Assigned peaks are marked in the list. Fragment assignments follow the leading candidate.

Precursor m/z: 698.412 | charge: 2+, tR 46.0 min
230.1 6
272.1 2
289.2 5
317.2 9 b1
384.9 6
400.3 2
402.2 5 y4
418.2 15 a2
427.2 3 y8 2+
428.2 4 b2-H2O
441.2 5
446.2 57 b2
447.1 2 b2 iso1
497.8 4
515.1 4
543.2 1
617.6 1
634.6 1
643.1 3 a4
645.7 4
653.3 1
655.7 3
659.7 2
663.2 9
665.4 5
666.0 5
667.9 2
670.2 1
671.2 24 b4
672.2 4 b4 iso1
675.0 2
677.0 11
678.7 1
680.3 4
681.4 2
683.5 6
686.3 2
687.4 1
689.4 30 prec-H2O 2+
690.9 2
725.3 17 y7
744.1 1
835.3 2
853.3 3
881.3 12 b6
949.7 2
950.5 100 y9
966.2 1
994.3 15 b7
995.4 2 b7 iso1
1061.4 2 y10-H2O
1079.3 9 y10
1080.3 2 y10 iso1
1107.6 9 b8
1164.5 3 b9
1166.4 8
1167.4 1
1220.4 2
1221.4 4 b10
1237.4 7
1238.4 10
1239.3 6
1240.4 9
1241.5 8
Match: (tmt)-SEPQPIIIGGR 0.99
Modified residues: a TMT 6/10/11-plex tag on the N-terminus | Chemical formula: C59[13C]4H107N16[15N]O18 | Share of listed intensity explained: 67% | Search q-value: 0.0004 | Protein: Roundabout homolog 2 (Robo2, Q7TPD3) | Precursor neutral mass: 1394.809 Da | Order not shown by the fragments: P5-I6

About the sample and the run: Source species: Mus musculus. The protein sample was treated with trypsin for digestion. Peptide fragmentation: CID. Fragments were measured at unit resolution, so match them within 0.5 m/z.